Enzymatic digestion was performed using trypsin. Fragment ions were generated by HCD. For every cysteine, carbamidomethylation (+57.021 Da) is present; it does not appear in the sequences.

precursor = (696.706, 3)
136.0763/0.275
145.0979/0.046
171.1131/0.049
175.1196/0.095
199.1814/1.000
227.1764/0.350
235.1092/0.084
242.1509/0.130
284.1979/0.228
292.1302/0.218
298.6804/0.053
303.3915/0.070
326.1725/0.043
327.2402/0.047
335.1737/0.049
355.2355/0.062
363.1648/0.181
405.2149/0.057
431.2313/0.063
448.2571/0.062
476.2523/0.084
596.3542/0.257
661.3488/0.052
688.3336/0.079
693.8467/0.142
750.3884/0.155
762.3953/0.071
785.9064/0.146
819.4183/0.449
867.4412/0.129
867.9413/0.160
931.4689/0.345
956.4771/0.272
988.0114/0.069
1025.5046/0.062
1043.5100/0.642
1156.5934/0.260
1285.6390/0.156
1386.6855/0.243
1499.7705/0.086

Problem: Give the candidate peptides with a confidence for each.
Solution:
* ILGAYALTEISHGTNALGMR	99%

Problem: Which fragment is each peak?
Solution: 136.0763 is imm. Y; 171.1131 is internal LG; 175.1196 is y1; 199.1814 is a2; 227.1764 is b2; 235.1092 is internal AY; 242.1509 is internal LGA; 284.1979 is b3; 292.1302 is internal GAY; 327.2402 is a4; 355.2355 is b4; 363.1648 is internal GAYA; 405.2149 is internal LGAY; 661.3488 is y6; 693.8467 is y13 2+; 750.3884 is y14 2+; 762.3953 is y7; 785.9064 is y15 2+; 819.4183 is y8; 867.4412 is y16 2+; 867.9413 is y16 2+ iso1; 931.4689 is y18 2+; 956.4771 is y9; 988.0114 is y19 2+; 1025.5046 is y10-H2O; 1043.5100 is y10; 1156.5934 is y11; 1285.6390 is y12; 1386.6855 is y13; 1499.7705 is y14

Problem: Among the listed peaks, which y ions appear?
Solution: y1, y6, y7, y8, y9, y10, y11, y12, y13, y14, y15, y16, y18 and y19.

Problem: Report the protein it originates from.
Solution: Acyl-coenzyme A oxidase (Acox3, B7Z028), residues 183 to 202.

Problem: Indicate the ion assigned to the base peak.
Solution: The peak at m/z 199.1814 is assigned to a2, which represents the first 2 residues (IL), charge 1+, minus CO.

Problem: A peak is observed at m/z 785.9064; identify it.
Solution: Peak m/z 785.9064 -> y15 2+: the last 15 residues (ALTEISHGTNALGMR), charge 2+.